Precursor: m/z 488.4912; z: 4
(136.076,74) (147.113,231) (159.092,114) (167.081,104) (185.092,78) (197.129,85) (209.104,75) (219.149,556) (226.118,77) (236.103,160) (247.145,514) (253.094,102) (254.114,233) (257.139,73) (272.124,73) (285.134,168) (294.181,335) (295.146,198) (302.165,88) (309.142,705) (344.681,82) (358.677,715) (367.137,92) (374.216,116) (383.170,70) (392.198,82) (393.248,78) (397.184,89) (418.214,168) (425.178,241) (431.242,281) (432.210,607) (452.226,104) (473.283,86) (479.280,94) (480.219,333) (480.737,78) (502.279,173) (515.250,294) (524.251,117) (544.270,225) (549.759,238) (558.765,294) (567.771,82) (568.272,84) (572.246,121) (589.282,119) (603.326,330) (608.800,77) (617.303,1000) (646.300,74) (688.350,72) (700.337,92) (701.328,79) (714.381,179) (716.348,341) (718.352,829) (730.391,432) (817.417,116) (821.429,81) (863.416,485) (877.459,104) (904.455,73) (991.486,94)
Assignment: HDNIHVFPSSVDTAHFK
Est. probability: 99%
Modifications: none | Formula: C88H127N25O26 | Theoretical neutral mass: 1949.9384 Da | Neutral mass: 1949.936 Da
Labelled peaks: 147.11 y1, 167.08 internal PS-H2O, 185.09 internal PS, 209.10 internal AH, 219.15 internal VF-CO, 247.15 internal VF, 253.09 b2, 254.11 internal PSS-H2O, 257.14 internal HF-CO, 272.12 internal PSS, 285.13 internal HF, 294.18 y2, 302.17 y5^2, 309.14 b5^2, 358.68 b6^2, 367.14 b3, 425.18 internal DTAH, 431.24 y3, 432.21 b7^2, 452.23 a4, 480.22 b4, 480.74 b8^2, 502.28 y4, 515.25 b9-H2O^2, 524.25 b9^2, 558.77 b10-H2O^2, 567.77 b10^2, 568.27 b10^2 isotope, 603.33 y5, 617.30 b11^2, 688.35 a6, 700.34 y6-H2O, 701.33 y6-NH3, 716.35 b6, 718.35 y6, 817.42 y7, 863.42 b7, 904.46 y8, 991.49 y9

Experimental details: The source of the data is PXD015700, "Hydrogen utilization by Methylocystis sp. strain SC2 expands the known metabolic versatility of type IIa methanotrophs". The sample originates from Methylocystis hydrogenophila. Experimental condition: strain: SC2; material: cells. Enzymatic digestion was performed using trypsin. The data come from Q Exactive.